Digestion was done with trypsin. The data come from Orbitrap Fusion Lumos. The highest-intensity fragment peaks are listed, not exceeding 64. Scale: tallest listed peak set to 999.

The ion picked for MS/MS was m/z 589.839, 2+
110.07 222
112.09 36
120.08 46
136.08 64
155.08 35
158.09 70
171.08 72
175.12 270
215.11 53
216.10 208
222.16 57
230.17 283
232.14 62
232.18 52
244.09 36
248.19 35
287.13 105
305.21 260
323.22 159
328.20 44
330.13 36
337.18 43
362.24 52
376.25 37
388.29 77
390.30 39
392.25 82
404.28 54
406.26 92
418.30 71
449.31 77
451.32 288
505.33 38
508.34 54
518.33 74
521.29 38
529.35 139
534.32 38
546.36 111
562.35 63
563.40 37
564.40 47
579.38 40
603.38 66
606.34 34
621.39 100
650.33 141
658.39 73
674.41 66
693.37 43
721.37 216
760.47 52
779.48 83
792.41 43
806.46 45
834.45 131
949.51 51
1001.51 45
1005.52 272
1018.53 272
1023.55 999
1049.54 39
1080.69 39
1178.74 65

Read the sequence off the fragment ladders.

Precursor neutral mass is 1177.663 Da (m/z 589.839, charge state 2+).

y series, C-terminal end first, starting from the mass of water plus a proton (19.018):
y1 175.12: +156.10 = R
y2 232.14: +57.02 = G
y ion 529.35: +297.21 = an unresolved gap
y ion 658.39: +129.04 = E
Subtract the last y ion from the whole peptide (MH+): 520.28 = a gap, perhaps D + T, or E + S, after taking off the terminal +304.21

From a start of one proton (1.007), the b ions read from the N-terminal end:
b1 392.25: +391.24 = S with the terminal +304.21
b2 521.29: +129.04 = E
b3 650.33: +129.04 = E
b4 721.37: +71.04 = A
b5 834.45: +113.08 = L/I
Beyond the last b ion, up to the whole peptide (MH+, less water): 326.21 = an unresolved gap

The complement of y 232.14 lies 113.09 from b 834.45: L/I

[TMTpro]-SEEALIGR, calculated mass 1177.663 Da, is the peptide that was matched. The steps do not tell L from I, so the letters chosen there are not shown by the ladders.

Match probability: 0.99
Fragment matches:
- R-NH3 immonium, 112.09
- y1-NH3, 158.09
- y1, 175.12
- y2-NH3, 215.11
- y2, 232.14
- whole tag, 305.21
- y3-NH3, 328.20
- b1, 392.25
- b2, 521.29
- y5, 529.35
- b3, 650.33
- y6, 658.39
- a4, 693.37
- b4, 721.37
- a5, 806.46
- b5, 834.45